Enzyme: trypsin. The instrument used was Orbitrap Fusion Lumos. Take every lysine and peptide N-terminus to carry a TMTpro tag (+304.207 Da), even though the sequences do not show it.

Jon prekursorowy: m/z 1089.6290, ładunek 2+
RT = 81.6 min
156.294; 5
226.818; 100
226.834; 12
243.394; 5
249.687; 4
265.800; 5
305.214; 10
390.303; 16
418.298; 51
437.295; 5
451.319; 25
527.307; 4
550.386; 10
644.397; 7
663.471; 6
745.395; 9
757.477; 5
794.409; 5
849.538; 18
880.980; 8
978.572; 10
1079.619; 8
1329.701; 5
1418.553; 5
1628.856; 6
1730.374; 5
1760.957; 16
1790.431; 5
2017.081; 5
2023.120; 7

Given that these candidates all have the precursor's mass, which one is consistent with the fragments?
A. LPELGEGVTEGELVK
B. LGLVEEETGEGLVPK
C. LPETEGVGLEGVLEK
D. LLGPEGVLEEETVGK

It's A: LPELGEGVTEGELVK.

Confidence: 0.99
Matched peaks:
305.214 → tag ion
390.303 → a1
418.298 → b1
451.319 → y1
550.386 → y2
644.397 → b3
663.471 → y3
757.477 → b4
849.538 → y5
880.980 → y14 2+
978.572 → y6
1079.619 → y7
1628.856 → b13
1760.957 → y14